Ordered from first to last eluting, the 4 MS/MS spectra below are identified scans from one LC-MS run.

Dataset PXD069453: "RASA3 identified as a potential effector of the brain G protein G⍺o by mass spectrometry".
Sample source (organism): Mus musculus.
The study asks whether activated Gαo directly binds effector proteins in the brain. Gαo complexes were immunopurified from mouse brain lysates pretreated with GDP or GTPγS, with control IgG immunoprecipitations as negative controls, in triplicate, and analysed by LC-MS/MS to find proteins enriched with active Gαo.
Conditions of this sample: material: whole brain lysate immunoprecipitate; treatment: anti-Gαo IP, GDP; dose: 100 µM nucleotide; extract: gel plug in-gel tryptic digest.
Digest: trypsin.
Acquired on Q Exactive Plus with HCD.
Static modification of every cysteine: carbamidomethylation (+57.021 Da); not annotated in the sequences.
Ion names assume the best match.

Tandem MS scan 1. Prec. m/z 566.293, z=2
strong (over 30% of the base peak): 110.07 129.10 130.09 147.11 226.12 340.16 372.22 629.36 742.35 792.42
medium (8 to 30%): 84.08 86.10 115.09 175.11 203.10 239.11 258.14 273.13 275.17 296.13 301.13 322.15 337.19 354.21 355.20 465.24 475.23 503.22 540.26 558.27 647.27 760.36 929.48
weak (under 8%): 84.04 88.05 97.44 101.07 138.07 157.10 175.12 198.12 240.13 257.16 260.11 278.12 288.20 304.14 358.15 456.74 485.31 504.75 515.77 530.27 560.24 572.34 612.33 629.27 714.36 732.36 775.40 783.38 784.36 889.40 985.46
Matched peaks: 84.04 (imm Q-NH3), 84.08 (imm K-NH3), 86.10 (imm L/I), 101.07 (imm Q), 110.07 (imm H), 129.10 (y1-H2O+), 130.09 (y1-NH3+), 147.11 (y1+), 175.11 (a2+), 198.12 (int PQ-CO), 203.10 (b2+), 226.12 (int PQ), 239.11 (int TH), 257.16 (y2-H2O+), 258.14 (y2-NH3+), 273.13 (int HY-CO), 275.17 (y2+), 301.13 (int HY), 322.15 (b3-H2O+), 340.16 (b3+), 354.21 (y3-H2O+), 355.20 (y3-NH3+), 358.15 (int HYG), 372.22 (y3+), 456.74 (y8-NH3++), 465.24 (y8++), 475.23 (a4+), 485.31 (y4+), 503.22 (b4+), 515.77 (y9++), 560.24 (b5+), 572.34 (y5+), 612.33 (y6-NH3+), 629.27 (b6-H2O+), 629.36 (y6+), 647.27 (b6+), 732.36 (a7+), 742.35 (b7-H2O+), 760.36 (b7+), 775.40 (y7-NH3+), 792.42 (y7+), 929.48 (y8+)
Candidates: {"TTHYGSLPQK": "near certain"}

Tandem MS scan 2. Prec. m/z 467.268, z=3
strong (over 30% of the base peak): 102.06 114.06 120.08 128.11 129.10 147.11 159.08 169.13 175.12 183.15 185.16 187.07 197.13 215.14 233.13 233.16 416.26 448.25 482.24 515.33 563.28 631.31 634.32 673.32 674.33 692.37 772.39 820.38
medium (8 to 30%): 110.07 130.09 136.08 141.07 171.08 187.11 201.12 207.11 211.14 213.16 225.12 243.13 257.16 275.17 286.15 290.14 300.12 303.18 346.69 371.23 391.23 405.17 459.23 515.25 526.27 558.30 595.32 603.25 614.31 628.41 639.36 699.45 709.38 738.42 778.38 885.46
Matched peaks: 102.06 (imm E), 120.08 (b2-H2O++), 175.12 (y1+), 257.16 (b2+), 286.15 (y2-NH3+), 303.18 (y2+), 371.23 (int VSAI), 416.26 (y3+), 515.25 (b4+), 515.33 (y4+), 614.31 (b5+), 628.41 (y5+), 699.45 (y6+), 772.39 (b7+), 885.46 (b8+)
Candidates: {"KQEEVSAIVIQR": "near certain"}

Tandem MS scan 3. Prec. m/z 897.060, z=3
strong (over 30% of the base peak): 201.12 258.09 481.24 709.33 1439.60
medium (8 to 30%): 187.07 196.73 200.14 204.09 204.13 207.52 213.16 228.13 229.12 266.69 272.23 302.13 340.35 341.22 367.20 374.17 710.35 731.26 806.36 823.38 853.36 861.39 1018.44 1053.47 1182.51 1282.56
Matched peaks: 201.12 (a2+), 204.13 (y2+), 229.12 (b2+), 258.09 (int PC), 367.20 (y3+), 374.17 (b3-H2O+), 481.24 (y5+), 709.33 (y7+), 806.36 (b7+), 823.38 (y8+), 1018.44 (b9-H2O+), 1053.47 (y10+), 1182.51 (y11+), 1439.60 (y13+)
Candidates: {"EVYEGEVTELTPCETENPMGGYGK": "very likely"}

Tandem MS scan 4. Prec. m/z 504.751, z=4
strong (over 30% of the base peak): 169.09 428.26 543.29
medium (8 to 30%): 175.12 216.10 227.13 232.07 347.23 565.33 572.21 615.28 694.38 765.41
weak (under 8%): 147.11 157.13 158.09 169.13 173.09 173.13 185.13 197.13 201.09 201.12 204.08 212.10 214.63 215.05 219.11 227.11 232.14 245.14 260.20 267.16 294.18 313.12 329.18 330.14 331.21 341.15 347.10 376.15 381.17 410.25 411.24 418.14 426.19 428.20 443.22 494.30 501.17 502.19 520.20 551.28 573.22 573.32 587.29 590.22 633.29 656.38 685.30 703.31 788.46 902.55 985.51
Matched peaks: 158.09 (y1-NH3+), 169.13 (int PV-CO), 173.09 (int AT), 173.13 (int LS-CO), 175.12 (y1+), 197.13 (int PV), 201.12 (int LS), 204.08 (a2+), 214.63 (y4++), 216.10 (int SQ), 232.07 (b2+), 232.14 (y2+), 329.18 (int LSQ), 330.14 (int TNN), 331.21 (y3+), 347.10 (int CAD), 410.25 (y4-H2O+), 411.24 (y4-NH3+), 418.14 (b4+), 428.26 (y4+), 443.22 (int ITNN), 543.29 (y5+), 572.21 (b6-H2O+), 590.22 (b6+), 656.38 (y6+), 685.30 (b7-H2O+), 703.31 (b7+), 985.51 (y9+)
Candidates: {"ACADATLSQITNNIDPVGR": "near certain"}